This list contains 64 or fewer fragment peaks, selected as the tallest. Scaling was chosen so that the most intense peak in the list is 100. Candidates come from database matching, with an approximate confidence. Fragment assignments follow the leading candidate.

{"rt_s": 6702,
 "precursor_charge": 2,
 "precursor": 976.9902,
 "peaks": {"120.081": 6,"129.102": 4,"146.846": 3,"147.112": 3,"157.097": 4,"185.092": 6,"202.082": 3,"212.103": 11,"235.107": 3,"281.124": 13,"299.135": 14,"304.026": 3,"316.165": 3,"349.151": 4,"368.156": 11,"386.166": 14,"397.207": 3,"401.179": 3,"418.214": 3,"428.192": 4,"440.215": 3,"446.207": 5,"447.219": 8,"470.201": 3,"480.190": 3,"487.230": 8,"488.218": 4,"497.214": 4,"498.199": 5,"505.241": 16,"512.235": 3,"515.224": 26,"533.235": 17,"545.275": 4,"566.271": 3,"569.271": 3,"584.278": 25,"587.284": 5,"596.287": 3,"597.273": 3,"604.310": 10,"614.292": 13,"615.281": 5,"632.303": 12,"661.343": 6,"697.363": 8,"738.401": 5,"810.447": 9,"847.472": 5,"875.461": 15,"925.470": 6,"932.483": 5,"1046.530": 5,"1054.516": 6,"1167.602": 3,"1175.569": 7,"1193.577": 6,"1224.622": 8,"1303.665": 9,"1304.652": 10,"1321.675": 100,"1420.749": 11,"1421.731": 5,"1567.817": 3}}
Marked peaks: 147.112 = y1; 447.219 = y4; 584.278 = y5; 697.363 = y6; 810.447 = y7; 925.470 = y8; 1054.516 = y9; 1167.602 = y10; 1224.622 = y11; 1321.675 = y12; 661.343 = y12(2+); 1420.749 = y13; 1567.817 = y14; 185.092 = b2; 299.135 = b3; 386.166 = b4; 533.235 = b5; 632.303 = b6; 129.102 = y1-18; 566.271 = y5-18; 1303.665 = y12-18; 1304.652 = y12-17; 281.124 = b3-18; 368.156 = b4-18; 515.224 = b5-18; 614.292 = b6-18; 615.281 = b6-17; 157.097 = a2; 505.241 = a5; 604.310 = a6; 202.082 = int. NS; 212.103 = int. PN; 235.107 = int. SF; 349.151 = int. NSF; 397.207 = int. PGIE; 446.207 = int. PNSF; 512.235 = int. PGIED; 545.275 = int. PNSFV; 120.081 = Imm-F
Match: SPNSFVPGIEDLLHGNEK, 0.99
Explained intensity: 79%; Bonds covered: 14 of 17; Protein: Cytochrome bd quinol oxidase subunit I (cydA, A0AAI8QF76); Organism: Helicobacter cinaedi; Order not shown by the fragments: S1-P2, G15-E17

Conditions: The sample under study is from Helicobacter cinaedi CCUG 18818 = ATCC BAA-847. Conditions of this sample: strain: ATCC BAA-847. Proteins were proteolysed with trypsin. Tandem mass spectra were obtained on Q Exactive HF.